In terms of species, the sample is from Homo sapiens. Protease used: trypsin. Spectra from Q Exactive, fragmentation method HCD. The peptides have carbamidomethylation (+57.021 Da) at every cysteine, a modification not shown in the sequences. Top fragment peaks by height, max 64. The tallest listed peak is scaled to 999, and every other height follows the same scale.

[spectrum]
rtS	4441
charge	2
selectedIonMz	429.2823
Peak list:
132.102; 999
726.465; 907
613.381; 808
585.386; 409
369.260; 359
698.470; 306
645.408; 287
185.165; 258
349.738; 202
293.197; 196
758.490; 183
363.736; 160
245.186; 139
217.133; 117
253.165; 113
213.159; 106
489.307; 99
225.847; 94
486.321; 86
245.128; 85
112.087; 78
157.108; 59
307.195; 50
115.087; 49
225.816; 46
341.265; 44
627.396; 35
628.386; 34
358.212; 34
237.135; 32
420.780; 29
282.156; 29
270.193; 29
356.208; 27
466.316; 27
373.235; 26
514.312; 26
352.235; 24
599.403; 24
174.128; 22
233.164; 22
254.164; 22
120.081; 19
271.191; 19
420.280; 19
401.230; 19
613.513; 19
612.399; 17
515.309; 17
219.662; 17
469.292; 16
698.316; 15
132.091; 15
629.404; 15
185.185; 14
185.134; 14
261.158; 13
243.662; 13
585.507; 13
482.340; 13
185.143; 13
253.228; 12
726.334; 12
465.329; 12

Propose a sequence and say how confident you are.
VLRPFLL
Estimated probability: 0.99

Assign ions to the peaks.
- imm(R-NH3), 112.09
- imm(F), 120.08
- y1, 132.10
- a2, 185.17
- b2, 213.16
- PF-CO internal, 217.13
- FL-CO internal, 233.16
- PF internal, 245.13
- y2, 245.19
- FL internal, 261.16
- LR internal, 270.19
- b5(2+), 307.20
- a3, 341.27
- b3-NH3, 352.24
- PFL internal, 358.21
- b6(2+), 363.74
- b3, 369.26
- RPF internal, 401.23
- precursor-H2O(2+), 420.28
- b4, 466.32
- y4, 489.31
- LRPF internal, 514.31
- a5, 585.39
- b5, 613.38
- y5-NH3, 628.39
- y5, 645.41
- a6, 698.47
- b6, 726.47
- y6, 758.49

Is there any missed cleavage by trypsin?
It has none.

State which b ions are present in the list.
b2, b3, b4, b5 and b6.

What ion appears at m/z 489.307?
Assignment for m/z 489.307: y4, i.e. the last 4 residues (PFLL), charge 1+.

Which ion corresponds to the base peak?
Assignment for m/z 132.102: y1, i.e. the last residue (L), charge 1+.